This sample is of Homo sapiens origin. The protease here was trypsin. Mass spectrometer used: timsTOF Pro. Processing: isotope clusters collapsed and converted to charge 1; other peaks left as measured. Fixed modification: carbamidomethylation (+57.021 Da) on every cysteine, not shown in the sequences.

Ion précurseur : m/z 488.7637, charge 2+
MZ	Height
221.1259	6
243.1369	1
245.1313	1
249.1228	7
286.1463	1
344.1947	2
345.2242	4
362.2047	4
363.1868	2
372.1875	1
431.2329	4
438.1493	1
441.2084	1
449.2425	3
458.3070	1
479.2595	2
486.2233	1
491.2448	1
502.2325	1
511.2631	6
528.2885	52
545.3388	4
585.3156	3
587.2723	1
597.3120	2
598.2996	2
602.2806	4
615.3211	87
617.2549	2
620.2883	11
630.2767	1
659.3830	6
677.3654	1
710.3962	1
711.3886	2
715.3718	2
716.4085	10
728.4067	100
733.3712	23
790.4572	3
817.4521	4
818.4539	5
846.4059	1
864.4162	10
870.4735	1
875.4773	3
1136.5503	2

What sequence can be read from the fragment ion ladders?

Precursor m/z = 488.7637, charge = 2+, neutral mass = 975.513 Da.

Reading from the C-terminal end, the y series starts at water plus a proton (19.018):
y 431.2329: +412.2151 = an unread stretch
y 528.2885: +97.0556 = P
y 615.3211: +87.0326 = S
y 728.4067: +113.0856 = L/I
y 875.4773: +147.0706 = F
Subtract the last y ion from the whole peptide (MH+): 101.04 = T

b ladder, read from the N-terminal end, beginning with a proton (1.007):
b2 249.1228: +248.1155 = a gap, perhaps F + T
b3 362.2047: +113.0819 = L/I
b4 449.2425: +87.0378 = S

From these steps alone: TFLSP(412.2151 Da). L is written for L/I.

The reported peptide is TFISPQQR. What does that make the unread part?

QQR accounts for the 412.2151 gap (calc. 412.218).
The peptide's calculated mass is 975.514 Da.

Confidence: 99%
Ion assignments: {"y3": 431.2329, "y4": 528.2885, "y5": 615.3211, "y6": 728.4067, "y7": 875.4773, "b2": 249.1228, "b3": 362.2047, "b4": 449.2425, "y2-NH3": 286.1463, "y4-NH3": 511.2631, "y5-H2O": 597.3120, "y5-NH3": 598.2996, "y6-H2O": 710.3962, "y6-NH3": 711.3886, "b3-H2O": 344.1947, "a2": 221.1259, "internal SPQQ": 441.2084}